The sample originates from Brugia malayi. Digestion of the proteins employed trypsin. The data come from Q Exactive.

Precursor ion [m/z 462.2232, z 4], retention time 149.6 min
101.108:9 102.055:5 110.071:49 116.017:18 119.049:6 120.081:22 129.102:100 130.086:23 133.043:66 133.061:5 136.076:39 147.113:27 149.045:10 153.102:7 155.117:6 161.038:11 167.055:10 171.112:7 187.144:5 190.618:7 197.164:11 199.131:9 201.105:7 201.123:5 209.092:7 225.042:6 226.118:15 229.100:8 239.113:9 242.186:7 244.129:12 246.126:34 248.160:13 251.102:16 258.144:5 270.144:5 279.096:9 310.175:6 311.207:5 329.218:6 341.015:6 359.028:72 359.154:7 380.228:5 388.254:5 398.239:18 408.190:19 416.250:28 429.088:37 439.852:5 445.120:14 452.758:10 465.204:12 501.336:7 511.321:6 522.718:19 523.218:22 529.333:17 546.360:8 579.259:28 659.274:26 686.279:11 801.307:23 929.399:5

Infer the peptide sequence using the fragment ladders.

Charge 4+ and m/z 462.2232 put the neutral mass of the precursor at 1844.864 Da.

Starting from water plus a proton (19.018), the y series reads from the C-terminus:
y1 147.113: +128.095 = K
y2 248.160: +101.047 = T
y3 408.190: +160.030 = C(+57.02)
y4 523.218: +115.028 = D
y5 686.279: +163.061 = Y
y6 801.307: +115.028 = D
y7 929.399: +128.092 = K
Remainder from the last y ion to MH+: 916.47 = an unread stretch

The b series goes from the N-terminus, and its starting value is a proton (1.007):
b2 242.186: +241.179 = a gap consistent with K + L/I
b3 329.218: +87.032 = S
b4 416.250: +87.032 = S
b5 529.333: +113.083 = L/I

b 529.333 plus y 929.399 differs from the neutral mass plus two protons by 388.15 = an unread stretch

These steps get as far as [241.179 Da]SSL[388.15 Da]KDYDC[+57.0215]TK, leaving the gaps open. Read L as L or I.

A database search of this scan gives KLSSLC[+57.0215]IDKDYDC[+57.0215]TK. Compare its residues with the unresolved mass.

KL accounts for the 241.179 gap (calc. 241.179).
C[+57.0215]ID accounts for the 388.15 gap (calc. 388.142).
Calculated mass 1844.865 Da; observed 1844.864 Da.

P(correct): 99%
Annotated peaks:
| m/z | ion |
|---|---|
| 147.113 | y1 |
| 248.160 | y2 |
| 408.190 | y3 |
| 523.218 | y4 |
| 686.279 | y5 |
| 801.307 | y6 |
| 929.399 | y7 |
| 465.204 | y7++ |
| 522.718 | y8++ |
| 579.259 | y9++ |
| 659.274 | y10++ |
| 439.852 | y10+++ |
| 242.186 | b2 |
| 329.218 | b3 |
| 416.250 | b4 |
| 529.333 | b5 |
| 129.102 | y1-H2O |
| 130.086 | y1-NH3 |
| 311.207 | b3-H2O |
| 398.239 | b4-H2O |
| 511.321 | b5-H2O |
| 101.108 | a1 |
| 388.254 | a4 |
| 501.336 | a5 |
| 359.154 | DKD internal |
| 133.043 | imm(C(cam)) |
| 136.076 | imm(Y) |